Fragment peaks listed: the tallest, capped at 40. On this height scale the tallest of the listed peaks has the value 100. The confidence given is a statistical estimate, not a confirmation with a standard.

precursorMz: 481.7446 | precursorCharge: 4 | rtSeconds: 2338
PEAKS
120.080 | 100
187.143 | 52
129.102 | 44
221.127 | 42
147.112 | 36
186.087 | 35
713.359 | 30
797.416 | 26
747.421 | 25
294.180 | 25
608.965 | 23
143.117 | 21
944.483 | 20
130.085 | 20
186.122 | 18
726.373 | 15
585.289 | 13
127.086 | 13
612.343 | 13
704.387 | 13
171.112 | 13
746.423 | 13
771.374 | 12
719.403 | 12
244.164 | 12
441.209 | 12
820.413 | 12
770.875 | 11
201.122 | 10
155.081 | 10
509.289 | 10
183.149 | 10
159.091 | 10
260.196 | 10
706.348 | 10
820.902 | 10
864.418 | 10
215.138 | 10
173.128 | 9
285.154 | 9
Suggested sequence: VANVEKDSHFAEGFVFK (confidence 99%)
Modified residues: none; Explained intensity: 56%; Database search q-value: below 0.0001; Protein match: E3 UFM1-protein ligase 1 homolog (ufl-1, Q17750); Location: 348-364; Precursor neutral mass: 1922.949 Da; Residues the ladder does not order: K6-H9, E12-V15
Assignments: 120.080 [imm. F], 129.102 [y1-18], 130.085 [y1-17], 143.117 [a2], 147.112 [y1], 171.112 [b2], 186.087 [internal AN], 285.154 [b3], 294.180 [y2], 585.289 [y15(3+)], 608.965 [y16(3+)], 706.348 [y12(2+)], 726.373 [y6], 770.875 [y13(2+)], 771.374 [y13(2+) iso1], 797.416 [y7], 820.413 [y14(2+)], 944.483 [y8]

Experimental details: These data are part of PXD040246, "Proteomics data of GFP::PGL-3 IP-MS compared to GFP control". The sample originates from Caenorhabditis elegans. Conditions of this sample: material: embryos; treatment: heat stress (26 °C); extract: GFP-Trap immunoprecipitation. Proteins were proteolysed with trypsin. Mass spectrometer Orbitrap Exploris 480, fragmentation HCD.